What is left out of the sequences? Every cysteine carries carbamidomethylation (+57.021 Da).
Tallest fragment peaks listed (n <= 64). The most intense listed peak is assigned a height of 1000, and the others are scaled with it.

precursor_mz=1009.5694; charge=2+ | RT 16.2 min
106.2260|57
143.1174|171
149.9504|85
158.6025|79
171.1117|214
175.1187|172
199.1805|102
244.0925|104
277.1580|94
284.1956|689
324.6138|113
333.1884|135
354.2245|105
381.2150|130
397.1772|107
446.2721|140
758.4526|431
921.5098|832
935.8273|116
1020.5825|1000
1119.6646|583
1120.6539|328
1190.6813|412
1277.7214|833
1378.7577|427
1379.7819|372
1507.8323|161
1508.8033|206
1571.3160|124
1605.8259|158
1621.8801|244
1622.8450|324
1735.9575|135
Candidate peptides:
1. GIIINETSAVVYAQLLTGR, 0.99
Mods: none; Molecular formula: C90H152N24O28; Precursor error: +1.7 ppm; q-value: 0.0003; Stretches of unproven order: G1-I2, A13-L15, T17-G18
Ion assignments: 175.1187 [y_1+ +R], 333.1884 [y_3+ +TG], 446.2721 [y_4+ +L], 758.4526 [y_7+ +AQL], 921.5098 [y_8+ +Y], 1020.5825 [y_9+ +V], 1119.6646 [y_10+ +V], 1190.6813 [y_11+ +A], 1277.7214 [y_12+ +S], 1378.7577 [y_13+ +T], 1507.8323 [y_14+ +E], 1621.8801 [y_15+ +N], 171.1117 [b_2+ +GI], 284.1956 [b_3+ +I], 143.1174 [a_2+], 244.0925 [int. NE]

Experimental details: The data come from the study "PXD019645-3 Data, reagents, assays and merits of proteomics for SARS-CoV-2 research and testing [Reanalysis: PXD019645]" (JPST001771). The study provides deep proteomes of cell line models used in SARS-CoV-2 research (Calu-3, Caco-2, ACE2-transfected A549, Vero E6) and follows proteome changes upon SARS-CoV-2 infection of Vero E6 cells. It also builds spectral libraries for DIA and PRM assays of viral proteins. Sample details: material: cells. Digest: trypsin. For these measurements the instrument was Orbitrap Fusion Lumos.